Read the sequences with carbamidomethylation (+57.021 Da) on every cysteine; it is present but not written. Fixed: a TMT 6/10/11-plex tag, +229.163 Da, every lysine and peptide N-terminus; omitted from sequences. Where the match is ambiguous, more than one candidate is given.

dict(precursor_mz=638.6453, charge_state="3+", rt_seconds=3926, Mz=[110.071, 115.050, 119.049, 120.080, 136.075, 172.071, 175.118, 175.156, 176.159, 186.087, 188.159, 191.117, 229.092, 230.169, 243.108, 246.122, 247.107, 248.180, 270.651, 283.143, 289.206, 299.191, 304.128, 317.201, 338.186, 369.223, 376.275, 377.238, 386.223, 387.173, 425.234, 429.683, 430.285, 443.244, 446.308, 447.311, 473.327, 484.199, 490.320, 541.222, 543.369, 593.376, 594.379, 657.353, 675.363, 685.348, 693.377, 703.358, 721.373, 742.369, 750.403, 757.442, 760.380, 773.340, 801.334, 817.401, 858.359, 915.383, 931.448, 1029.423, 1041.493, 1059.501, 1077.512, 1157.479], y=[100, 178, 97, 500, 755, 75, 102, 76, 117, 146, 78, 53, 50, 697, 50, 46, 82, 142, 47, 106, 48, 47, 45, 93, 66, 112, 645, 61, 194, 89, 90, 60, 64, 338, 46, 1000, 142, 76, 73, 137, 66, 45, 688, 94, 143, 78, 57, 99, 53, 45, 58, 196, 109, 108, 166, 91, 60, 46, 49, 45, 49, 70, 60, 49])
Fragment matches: 447.31 y2, 136.08 Y immonium, 230.17 intact tag, 594.38 y3, 376.28 y1, 120.08 F immonium, 443.24 b3-H3PO4, 757.44 y4, 386.22 b2-H3PO4, 115.05 int. GG, 801.33 b5, 186.09 int. GQ, 541.22 b3, 760.38 b6-H3PO4, 773.34 a5, 703.36 b5-H3PO4, 317.20 b1, 817.40 b7-H3PO4, 484.20 b2, 172.07 int. GGG, 1059.50 b10-H3PO4, 430.29 y2-NH3, 858.36 b6, 229.09 int. GGGG, 243.11 int. GGQ, 931.45 b9-H3PO4, 1157.48 b10, 289.21 a1, 915.38 b7, 1029.42 b9
Suggested sequence: SS[Phospho]GPYGGGGQYFAK
Probability: 0.80
Lower-ranked matches: S[Phospho]SGPYGGGGQYFAK (confidence 0.20)
These differ only in where the modification sits.
Observed mass: 1912.914 Da

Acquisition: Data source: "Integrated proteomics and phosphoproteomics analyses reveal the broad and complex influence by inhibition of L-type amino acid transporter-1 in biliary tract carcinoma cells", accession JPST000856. Organism of origin: Homo sapiens. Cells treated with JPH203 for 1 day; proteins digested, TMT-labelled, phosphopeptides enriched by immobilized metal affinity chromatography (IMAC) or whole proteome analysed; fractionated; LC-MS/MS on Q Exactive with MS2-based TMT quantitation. Sample details: strain: KKU-213; material: biliary tract cancer cells; extract: IMAC phosphopeptide enrichment. Protease: trypsin. Note that the instrument was Q Exactive.